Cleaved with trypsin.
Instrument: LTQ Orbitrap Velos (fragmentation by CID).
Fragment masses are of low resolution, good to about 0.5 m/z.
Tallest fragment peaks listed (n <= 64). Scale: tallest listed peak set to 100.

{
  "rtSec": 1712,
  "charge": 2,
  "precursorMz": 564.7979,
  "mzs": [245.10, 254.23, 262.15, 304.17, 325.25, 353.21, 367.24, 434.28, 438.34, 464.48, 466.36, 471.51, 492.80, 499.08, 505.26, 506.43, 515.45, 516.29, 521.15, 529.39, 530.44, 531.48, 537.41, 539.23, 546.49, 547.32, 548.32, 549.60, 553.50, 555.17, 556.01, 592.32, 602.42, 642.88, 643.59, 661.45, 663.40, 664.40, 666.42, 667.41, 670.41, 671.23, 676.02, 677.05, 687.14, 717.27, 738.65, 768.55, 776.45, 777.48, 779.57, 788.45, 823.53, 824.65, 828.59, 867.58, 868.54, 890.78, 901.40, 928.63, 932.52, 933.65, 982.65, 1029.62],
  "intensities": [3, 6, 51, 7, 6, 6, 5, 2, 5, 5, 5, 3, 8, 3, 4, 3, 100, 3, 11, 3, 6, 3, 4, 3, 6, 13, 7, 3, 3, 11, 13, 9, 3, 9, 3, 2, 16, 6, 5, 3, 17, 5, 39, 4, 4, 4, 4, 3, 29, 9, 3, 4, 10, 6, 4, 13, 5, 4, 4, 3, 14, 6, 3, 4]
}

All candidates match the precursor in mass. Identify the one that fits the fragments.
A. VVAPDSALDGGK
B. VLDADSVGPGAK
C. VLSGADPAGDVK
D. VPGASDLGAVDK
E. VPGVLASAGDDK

Chosen: E (VPGVLASAGDDK). Match counts for b and y ions: 5 for A, 3 for B, 4 for C, 13 for D and 16 for E.

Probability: 99%
Annotated peaks:
  262.15 y2
  434.28 y4
  505.26 y5
  592.32 y6
  663.40 y7
  776.45 y8
  932.52 y10
  1029.62 y11
  515.45 y11²⁺
  254.23 b3
  353.21 b4
  466.36 b5
  537.41 b6
  867.58 b10
  982.65 b11
  325.25 a4
  556.01 precursor-H2O²⁺
  664.40 y7+i
  777.48 y8+i
  868.54 b10+i
  933.65 y10+i